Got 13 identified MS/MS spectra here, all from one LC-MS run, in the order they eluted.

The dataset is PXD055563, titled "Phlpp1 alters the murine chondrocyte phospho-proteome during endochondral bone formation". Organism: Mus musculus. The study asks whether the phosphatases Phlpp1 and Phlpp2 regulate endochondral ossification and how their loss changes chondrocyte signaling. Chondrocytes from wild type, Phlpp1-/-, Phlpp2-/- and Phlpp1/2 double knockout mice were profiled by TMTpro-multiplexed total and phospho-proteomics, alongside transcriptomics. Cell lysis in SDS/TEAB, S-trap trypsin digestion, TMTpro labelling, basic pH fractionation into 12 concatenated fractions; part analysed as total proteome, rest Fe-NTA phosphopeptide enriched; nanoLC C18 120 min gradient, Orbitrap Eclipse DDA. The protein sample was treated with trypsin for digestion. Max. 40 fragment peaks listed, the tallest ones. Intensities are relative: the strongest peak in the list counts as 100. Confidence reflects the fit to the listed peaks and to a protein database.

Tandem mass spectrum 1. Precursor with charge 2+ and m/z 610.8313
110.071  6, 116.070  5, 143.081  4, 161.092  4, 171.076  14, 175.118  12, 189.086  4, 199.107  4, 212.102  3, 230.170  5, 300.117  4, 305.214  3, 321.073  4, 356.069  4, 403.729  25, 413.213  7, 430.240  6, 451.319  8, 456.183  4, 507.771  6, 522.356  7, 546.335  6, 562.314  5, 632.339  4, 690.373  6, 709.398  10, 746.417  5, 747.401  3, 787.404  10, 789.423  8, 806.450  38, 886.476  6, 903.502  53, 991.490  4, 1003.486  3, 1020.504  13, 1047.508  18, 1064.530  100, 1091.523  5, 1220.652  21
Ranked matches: {"[TMTpro]-EGAQTPTGR": 0.90}
PTMs: a TMTpro tag on the N-terminus | Explained intensity: 15%
Ions assigned: y_1 = 175.118, intact tag = 305.214, y_4-NH3 = 413.213, y_4 = 430.240, b_3 = 562.314, b_4 = 690.373, y_8 = 787.404, precursor = 1220.652

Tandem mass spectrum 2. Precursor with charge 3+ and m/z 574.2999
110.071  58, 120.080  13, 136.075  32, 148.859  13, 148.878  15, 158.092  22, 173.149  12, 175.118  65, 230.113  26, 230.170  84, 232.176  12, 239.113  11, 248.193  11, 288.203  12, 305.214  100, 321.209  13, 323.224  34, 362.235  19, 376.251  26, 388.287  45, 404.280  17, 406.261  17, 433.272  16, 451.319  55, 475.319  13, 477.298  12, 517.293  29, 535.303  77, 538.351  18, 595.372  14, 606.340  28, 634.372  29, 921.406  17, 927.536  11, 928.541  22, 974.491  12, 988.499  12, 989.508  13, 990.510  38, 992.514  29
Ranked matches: {"[TMTpro]-TEVC[Carbamidomethyl]QTC[Carbamidomethyl]SK[TMTpro]": 0.98}
PTMs: a TMTpro tag on the N-terminus, carbamidomethylation on C4, carbamidomethylation on C7 and a TMTpro tag on K9 | Explained intensity: 30%
Ions assigned: intact tag = 305.214, b_1 = 406.261, y_1 = 451.319, b_2-H2O = 517.293, b_2 = 535.303, y_2 = 538.351, b_3 = 634.372

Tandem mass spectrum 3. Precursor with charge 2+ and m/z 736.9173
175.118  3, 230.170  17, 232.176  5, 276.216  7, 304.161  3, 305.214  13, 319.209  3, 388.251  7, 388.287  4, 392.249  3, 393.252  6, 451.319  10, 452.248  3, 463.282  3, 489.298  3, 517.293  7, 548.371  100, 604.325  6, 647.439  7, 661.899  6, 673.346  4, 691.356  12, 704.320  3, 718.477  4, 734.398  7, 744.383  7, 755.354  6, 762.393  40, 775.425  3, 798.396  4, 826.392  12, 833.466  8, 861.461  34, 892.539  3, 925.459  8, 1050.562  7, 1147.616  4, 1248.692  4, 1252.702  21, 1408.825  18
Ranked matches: {"[TMTpro]-M[Oxidation]ESSAVPK[TMTpro]": 0.99}
PTMs: a TMTpro tag on the N-terminus, oxidation on M1 and a TMTpro tag on K8 | Explained intensity: 63%
Ions assigned: intact tag = 305.214, y_1 = 451.319, b_1 = 452.248, b_2-CH4SO = 517.293, y_2 = 548.371, b_3-CH4SO = 604.325, y_3 = 647.439, b_4-CH4SO = 691.356, y_4 = 718.477, b_4 = 755.354, b_5-CH4SO = 762.393, a_5 = 798.396, b_5 = 826.392, b_6-CH4SO = 861.461, y_6 = 892.539, b_6 = 925.459

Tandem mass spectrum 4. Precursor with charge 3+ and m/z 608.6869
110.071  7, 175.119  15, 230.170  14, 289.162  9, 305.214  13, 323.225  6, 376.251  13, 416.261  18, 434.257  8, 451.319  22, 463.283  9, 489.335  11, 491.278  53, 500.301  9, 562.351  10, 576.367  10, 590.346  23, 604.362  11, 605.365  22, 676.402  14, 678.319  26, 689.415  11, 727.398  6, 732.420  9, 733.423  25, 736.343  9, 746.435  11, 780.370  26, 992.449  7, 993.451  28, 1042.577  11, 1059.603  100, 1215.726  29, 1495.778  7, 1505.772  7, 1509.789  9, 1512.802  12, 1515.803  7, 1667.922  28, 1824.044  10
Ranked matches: {"[TMTpro]-EK[TMTpro]ENIADQLR": 0.90}
PTMs: a TMTpro tag on the N-terminus and a TMTpro tag on K2 | Explained intensity: 9%
Ions assigned: y_1 = 175.119, intact tag = 305.214, y_3 = 416.261, b_1 = 434.257, precursor = 1824.044
Further peaks fit a co-eluting peptide: [TMTpro]-GEIAGPPDTPYEGGR (3+), giving y_3 = 289.162, b_2 = 491.278, b_3 = 604.362, y_6 = 678.319, b_5 = 732.420

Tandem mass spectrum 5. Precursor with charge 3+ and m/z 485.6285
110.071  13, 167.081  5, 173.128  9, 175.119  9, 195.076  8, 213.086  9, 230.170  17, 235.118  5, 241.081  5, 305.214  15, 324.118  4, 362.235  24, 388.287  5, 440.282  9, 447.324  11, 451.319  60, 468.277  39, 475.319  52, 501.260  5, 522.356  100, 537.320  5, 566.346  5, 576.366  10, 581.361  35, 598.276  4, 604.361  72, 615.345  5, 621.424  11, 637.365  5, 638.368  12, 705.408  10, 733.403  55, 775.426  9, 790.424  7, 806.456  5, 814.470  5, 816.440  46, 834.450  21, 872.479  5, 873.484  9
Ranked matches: {"[TMTpro]-GLEETVAK[TMTpro]": 0.99}
PTMs: a TMTpro tag on the N-terminus and a TMTpro tag on K8 | Explained intensity: 66%
Ions assigned: intact tag = 305.214, b_1 = 362.235, a_2 = 447.324, y_1 = 451.319, b_2 = 475.319, y_2 = 522.356, a_3 = 576.366, b_3 = 604.361, y_3 = 621.424, a_4 = 705.408, b_4 = 733.403, a_5 = 806.456, b_5-H2O = 816.440, b_5 = 834.450

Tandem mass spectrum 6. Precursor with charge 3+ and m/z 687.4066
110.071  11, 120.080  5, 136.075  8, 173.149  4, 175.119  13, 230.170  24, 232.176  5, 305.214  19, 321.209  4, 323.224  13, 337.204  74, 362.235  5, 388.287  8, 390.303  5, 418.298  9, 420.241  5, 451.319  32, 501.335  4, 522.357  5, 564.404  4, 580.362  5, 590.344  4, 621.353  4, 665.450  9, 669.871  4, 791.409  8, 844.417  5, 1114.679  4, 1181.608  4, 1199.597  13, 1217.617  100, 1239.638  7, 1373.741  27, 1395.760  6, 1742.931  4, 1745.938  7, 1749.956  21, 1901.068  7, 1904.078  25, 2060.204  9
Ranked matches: {"[TMTpro]-LEEDK[TMTpro]GDTLK[TMTpro]": 0.90}
PTMs: a TMTpro tag on the N-terminus, a TMTpro tag on K5 and a TMTpro tag on K10 | Explained intensity: 19%
Ions assigned: intact tag = 305.214, a_1 = 390.303, b_1 = 418.298, y_1 = 451.319, y_2 = 564.404, y_3 = 665.450, b_4 = 791.409, b_7 = 1395.760, precursor = 2060.204

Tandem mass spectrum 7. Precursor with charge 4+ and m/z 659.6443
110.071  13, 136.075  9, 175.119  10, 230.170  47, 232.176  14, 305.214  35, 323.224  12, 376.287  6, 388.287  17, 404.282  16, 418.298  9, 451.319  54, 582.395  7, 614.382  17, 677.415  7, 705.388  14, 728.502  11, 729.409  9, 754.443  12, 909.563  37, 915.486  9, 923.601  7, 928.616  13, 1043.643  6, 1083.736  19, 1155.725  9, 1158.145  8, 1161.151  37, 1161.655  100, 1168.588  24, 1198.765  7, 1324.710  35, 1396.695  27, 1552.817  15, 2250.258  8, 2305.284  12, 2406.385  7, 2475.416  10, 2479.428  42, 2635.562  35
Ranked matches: {"[TMTpro]-K[TMTpro]GDWNDIDSIK[TMTpro]K[TMTpro]": 0.90}
PTMs: a TMTpro tag on the N-terminus, a TMTpro tag on K1, a TMTpro tag on K11 and a TMTpro tag on K12 | Explained intensity: 30%
Ions assigned: intact tag = 305.214, y_1 = 451.319, b_3 = 909.563, y_4 = 1083.736, y_5 = 1198.765, b_6 = 1324.710, b_8 = 1552.817, precursor = 2635.562

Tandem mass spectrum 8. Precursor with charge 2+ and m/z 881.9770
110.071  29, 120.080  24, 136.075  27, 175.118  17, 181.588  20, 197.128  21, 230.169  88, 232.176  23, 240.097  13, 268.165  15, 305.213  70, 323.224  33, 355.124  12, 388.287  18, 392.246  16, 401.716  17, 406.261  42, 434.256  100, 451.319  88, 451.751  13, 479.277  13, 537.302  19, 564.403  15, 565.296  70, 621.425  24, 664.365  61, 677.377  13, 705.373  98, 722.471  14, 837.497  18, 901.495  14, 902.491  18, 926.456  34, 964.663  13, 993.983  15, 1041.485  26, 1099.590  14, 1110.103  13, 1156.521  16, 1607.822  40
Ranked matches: {"[TMTpro]-EMVFDDTGLK[TMTpro]": 0.99}
PTMs: a TMTpro tag on the N-terminus and a TMTpro tag on K10 | Explained intensity: 50%
Ions assigned: F immonium = 120.080, intact tag = 305.213, a_1 = 406.261, b_1 = 434.256, y_1 = 451.319, a_2 = 537.302, y_2 = 564.403, b_2 = 565.296, y_3 = 621.425, b_3 = 664.365, y_4 = 722.471, y_5 = 837.497, b_5 = 926.456, b_6 = 1041.485, y_7 = 1099.590

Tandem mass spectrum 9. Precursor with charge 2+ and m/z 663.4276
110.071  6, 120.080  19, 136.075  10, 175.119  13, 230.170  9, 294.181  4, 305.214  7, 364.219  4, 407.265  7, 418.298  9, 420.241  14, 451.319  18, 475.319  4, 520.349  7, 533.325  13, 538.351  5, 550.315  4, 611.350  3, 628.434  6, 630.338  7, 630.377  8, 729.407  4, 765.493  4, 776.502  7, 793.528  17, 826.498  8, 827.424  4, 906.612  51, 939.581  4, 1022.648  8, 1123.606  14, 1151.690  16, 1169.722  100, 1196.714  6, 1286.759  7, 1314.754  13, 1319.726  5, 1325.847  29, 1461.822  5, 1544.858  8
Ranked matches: {"[TMTpro]-DLPPVLLVR": 0.99}
PTMs: a TMTpro tag on the N-terminus | Explained intensity: 39%
Ions assigned: y_1 = 175.119, int(PPV) = 294.181, intact tag = 305.214, int(LPPV) = 407.265, b_1 = 420.241, int(PPVLL) = 520.349, b_2 = 533.325, b_3 = 630.377, y_7-NH3 = 776.502, y_7 = 793.528, b_5 = 826.498, y_8 = 906.612, b_6 = 939.581, precursor = 1325.847

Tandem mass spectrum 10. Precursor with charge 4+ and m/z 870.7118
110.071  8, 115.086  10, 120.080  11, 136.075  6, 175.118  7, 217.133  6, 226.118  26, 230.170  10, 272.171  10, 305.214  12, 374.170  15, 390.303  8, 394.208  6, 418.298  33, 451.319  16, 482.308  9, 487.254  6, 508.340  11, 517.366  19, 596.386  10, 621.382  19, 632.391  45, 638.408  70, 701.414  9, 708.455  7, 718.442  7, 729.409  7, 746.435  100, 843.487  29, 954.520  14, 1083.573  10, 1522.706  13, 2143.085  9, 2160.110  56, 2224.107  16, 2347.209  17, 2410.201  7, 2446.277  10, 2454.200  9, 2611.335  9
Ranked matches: {"[TMTpro]-LVDNPQVSVPFELQWM[Oxidation]LIHC[Carbamidomethyl]DPLRPR": 0.90}
PTMs: a TMTpro tag on the N-terminus, oxidation on M16 and carbamidomethylation on C20 | Explained intensity: 75%
Ions assigned: H immonium = 110.071, F immonium = 120.080, y_1 = 175.118, int(PQ) = 226.118, y_2 = 272.171, intact tag = 305.214, int(PFE) = 374.170, a_1 = 390.303, b_1 = 418.298, int(PFEL) = 487.254, b_2 = 517.366, y_5-NH3 = 621.382, b_3 = 632.391, y_5 = 638.408, a_4 = 718.442, b_4-NH3 = 729.409, b_4 = 746.435, b_5 = 843.487, b_6-NH3 = 954.520, y_17-CH4SO = 2160.110, y_17 = 2224.107, y_19 = 2410.201

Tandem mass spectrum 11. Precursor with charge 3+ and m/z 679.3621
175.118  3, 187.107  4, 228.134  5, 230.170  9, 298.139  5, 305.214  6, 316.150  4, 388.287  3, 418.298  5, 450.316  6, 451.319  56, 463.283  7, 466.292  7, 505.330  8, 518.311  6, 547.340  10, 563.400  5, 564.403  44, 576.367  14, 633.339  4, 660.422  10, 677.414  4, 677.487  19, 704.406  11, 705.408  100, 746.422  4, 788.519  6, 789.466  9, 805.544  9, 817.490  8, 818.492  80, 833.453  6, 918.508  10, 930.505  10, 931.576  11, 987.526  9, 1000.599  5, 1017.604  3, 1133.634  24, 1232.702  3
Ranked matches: {"[TMTpro]-IELEEMGPSLDLVMR": 0.99}
PTMs: a TMTpro tag on the N-terminus | Explained intensity: 17%
Ions assigned: y_1 = 175.118, intact tag = 305.214, b_1 = 418.298, y_4 = 518.311, b_2 = 547.340, y_5 = 633.339, b_3 = 660.422, y_6 = 746.422, b_4 = 789.466, y_7 = 833.453, b_5 = 918.508, y_8 = 930.505, y_9 = 987.526
Further peaks fit a co-eluting peptide: [TMTpro]-GTIEILSDVQLIK[TMTpro] (3+), giving y_1 = 451.319, b_2 = 463.283, y_2 = 564.403, b_3 = 576.367, y_3 = 677.487, b_4 = 705.408, y_4 = 805.544, b_5 = 818.492, b_6 = 931.576, b_8 = 1133.634, b_9 = 1232.702

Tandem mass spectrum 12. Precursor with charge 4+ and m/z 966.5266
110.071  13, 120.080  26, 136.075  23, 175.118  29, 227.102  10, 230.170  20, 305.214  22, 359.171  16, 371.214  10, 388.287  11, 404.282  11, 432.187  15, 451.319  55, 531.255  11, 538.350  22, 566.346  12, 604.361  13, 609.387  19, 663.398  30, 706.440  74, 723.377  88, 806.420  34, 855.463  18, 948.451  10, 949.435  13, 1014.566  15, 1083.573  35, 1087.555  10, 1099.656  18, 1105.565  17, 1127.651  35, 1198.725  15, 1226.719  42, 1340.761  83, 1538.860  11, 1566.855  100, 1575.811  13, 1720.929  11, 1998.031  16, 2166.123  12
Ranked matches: {"[TMTpro]-RVYGSFLVNPEPGYNVSLLYDLENLPASK[TMTpro]": 0.90}
PTMs: a TMTpro tag on the N-terminus and a TMTpro tag on K29 | Explained intensity: 65%
Ions assigned: F immonium = 120.080, Y immonium = 136.075, int(PE) = 227.102, intact tag = 305.214, int(PGYN) = 432.187, y_1 = 451.319, int(PGYNV) = 531.255, y_2 = 538.350, y_3 = 609.387, y_4 = 706.440, b_6 = 1014.566, b_17-H2O^2+ = 1083.573, a_7 = 1099.656, b_7 = 1127.651, a_8 = 1198.725, b_8 = 1226.719, b_9 = 1340.761, a_11 = 1538.860, b_11 = 1566.855, b_13 = 1720.929, b_15 = 1998.031, b_17-H2O = 2166.123

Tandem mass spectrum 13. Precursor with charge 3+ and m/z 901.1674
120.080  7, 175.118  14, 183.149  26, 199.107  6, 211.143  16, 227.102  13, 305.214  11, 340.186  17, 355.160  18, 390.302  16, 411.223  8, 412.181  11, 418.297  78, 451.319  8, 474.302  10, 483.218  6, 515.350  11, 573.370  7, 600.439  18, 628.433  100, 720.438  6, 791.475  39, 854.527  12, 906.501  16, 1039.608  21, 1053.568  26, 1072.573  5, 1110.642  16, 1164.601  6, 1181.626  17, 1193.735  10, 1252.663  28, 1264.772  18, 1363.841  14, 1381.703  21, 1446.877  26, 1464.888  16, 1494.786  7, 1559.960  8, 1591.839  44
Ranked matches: {"[TMTpro]-LPLPEQGAPLEAQFDAFVSVLR": 0.99}
PTMs: a TMTpro tag on the N-terminus | Explained intensity: 86%
Ions assigned: F immonium = 120.080, y_1 = 175.118, int(PL-CO) = 183.149, int(PE-CO) = 199.107, int(PL) = 211.143, int(PE) = 227.102, intact tag = 305.214, int(LPE) = 340.186, int(PEQ) = 355.160, a_1 = 390.302, int(APLE) = 411.223, int(PEQG) = 412.181, b_1 = 418.297, y_4 = 474.302, int(PEQGA) = 483.218, b_2 = 515.350, y_5 = 573.370, a_3 = 600.439, b_3 = 628.433, y_6 = 720.438, y_7 = 791.475, b_5 = 854.527, y_8 = 906.501, b_7 = 1039.608, y_9 = 1053.568, b_8 = 1110.642, y_10-NH3 = 1164.601, y_10 = 1181.626, y_11 = 1252.663, y_12 = 1381.703, y_13 = 1494.786, y_14 = 1591.839